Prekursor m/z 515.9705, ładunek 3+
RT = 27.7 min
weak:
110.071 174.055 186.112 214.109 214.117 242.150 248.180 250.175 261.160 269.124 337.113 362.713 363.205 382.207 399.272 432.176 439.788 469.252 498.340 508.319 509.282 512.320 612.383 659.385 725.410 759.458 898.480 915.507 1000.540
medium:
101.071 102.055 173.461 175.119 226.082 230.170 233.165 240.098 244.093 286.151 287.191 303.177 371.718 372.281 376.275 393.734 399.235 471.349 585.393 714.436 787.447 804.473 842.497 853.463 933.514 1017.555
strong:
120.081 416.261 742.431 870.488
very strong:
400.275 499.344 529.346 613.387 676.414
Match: [TMT6plex]-GIVNEQFLLQR
Assignment confidence: 99%
Runners-up: -
Modified residues: a TMT 6/10/11-plex tag on the N-terminus
Calculated monoisotopic mass: 1544.8878 Da
Error: +1.2 ppm
Bonds covered: 10 of 10
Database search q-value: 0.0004
Protein match: Very long-chain specific acyl-CoA dehydrogenase, mitochondrial (ACADVL, P49748)
Protein positions: 557-567
Protein's organism: Homo sapiens
Neutral mass: 1544.890 Da
Annotation: 175.119 is y1 | 303.177 is y2 | 416.261 is y3 | 529.346 is y4 | 676.414 is y5 | 804.473 is y6 | 933.514 is y7 | 287.191 is b1 | 400.275 is b2 | 499.344 is b3 | 613.387 is b4 | 742.431 is b5 | 870.488 is b6 | 1017.555 is b7 | 286.151 is y2-NH3 | 399.235 is y3-NH3 | 512.320 is y4-NH3 | 659.385 is y5-NH3 | 787.447 is y6-NH3 | 915.507 is y7-H2O | 725.410 is b5-NH3 | 853.463 is b6-NH3 | 1000.540 is b7-NH3 | 372.281 is a2 | 471.349 is a3 | 585.393 is a4 | 714.436 is a5 | 842.497 is a6 | 214.117 is int. VN | 226.082 is int. NE-H2O | 233.165 is int. FL-CO | 242.150 is int. LQ | 244.093 is int. NE | 261.160 is int. FL | 101.071 is immonium Q | 102.055 is immonium E | 120.081 is immonium F | 230.170 is intact tag

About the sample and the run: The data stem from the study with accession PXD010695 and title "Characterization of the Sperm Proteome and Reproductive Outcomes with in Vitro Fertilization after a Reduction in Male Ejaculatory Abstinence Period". Origin (species): Homo sapiens. Sample details: material: sperm from semen; clinical group: normal. Protease: trypsin. Instrument and fragmentation method: Orbitrap Fusion, HCD.